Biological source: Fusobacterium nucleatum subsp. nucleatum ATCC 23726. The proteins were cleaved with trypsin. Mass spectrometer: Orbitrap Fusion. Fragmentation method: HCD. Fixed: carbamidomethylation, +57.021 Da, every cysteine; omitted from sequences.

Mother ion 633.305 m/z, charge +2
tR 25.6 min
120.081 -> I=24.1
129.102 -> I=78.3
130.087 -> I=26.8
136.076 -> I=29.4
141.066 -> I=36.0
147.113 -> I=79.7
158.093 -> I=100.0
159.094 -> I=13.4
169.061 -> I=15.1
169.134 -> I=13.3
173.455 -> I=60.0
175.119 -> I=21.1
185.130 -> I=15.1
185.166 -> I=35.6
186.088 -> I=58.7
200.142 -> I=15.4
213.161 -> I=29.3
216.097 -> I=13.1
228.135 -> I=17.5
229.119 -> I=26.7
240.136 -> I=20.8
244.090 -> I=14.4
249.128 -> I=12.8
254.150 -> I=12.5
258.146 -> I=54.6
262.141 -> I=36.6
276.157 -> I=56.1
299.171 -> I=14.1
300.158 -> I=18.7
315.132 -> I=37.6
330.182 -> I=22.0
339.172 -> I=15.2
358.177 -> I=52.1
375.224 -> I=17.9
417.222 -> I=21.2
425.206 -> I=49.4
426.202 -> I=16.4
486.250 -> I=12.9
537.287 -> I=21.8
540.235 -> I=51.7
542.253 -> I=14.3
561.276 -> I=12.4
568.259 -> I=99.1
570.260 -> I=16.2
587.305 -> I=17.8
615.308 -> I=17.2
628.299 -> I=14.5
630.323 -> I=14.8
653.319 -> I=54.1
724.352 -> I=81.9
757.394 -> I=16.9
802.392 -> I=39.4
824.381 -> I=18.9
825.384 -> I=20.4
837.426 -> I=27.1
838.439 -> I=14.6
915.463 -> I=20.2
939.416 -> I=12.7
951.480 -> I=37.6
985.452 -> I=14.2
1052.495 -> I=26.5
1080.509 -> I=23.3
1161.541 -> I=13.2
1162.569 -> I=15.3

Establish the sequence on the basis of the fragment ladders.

The precursor has m/z 633.305 and charge 2+, which gives a neutral mass of 1264.595 Da.

With water plus a proton (19.018) as the starting point, the y ladder from the C-terminus reads:
y1 147.113: +128.095 = K
y2 262.141: +115.028 = D
y3 425.206: +163.065 = Y
y4 540.235: +115.029 = D
y5 653.319: +113.084 = L/I
y6 724.352: +71.033 = A
y7 837.426: +113.074 = L/I
y8 951.480: +114.054 = N
y9 1080.509: +129.029 = E
Beyond the last y ion, up to the whole peptide (MH+): 185.09 = tentatively A + N, or G + Q, order unknown

Start at 1.007 (a proton) and follow the b series from the N-terminus:
b2 186.088: +185.081 = tentatively A + N, or G + Q, order unknown
b3 315.132: +129.044 = E
b5 542.253: +227.121 = tentatively A + R, or L/I + N, or Q + V, order unknown

From these steps alone: [185.081 Da]ENLALDYDK. Leu and Ile weigh the same, so both are written L.

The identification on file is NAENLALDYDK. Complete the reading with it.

NA accounts for the 185.081 gap (calc. 185.080).
Its calculated mass is 1264.594 Da, and the precursor gives 1264.595.

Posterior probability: 99%
Peaks accounted for: 158.093 a_2, 724.352 y_6, 147.113 y_1, 129.102 y_1-H2O, 186.088 b_2, 653.319 y_5, 540.235 y_4, 425.206 y_3, 951.480 y_8, 315.132 b_3, 262.141 y_2, 136.076 imm Y, 837.426 y_7, 130.087 y_1-NH3, 1080.509 y_9, 824.381 b_8-NH3, 300.158 ALD internal, 169.061 b_2-NH3, 542.253 b_5, 299.171 NLA internal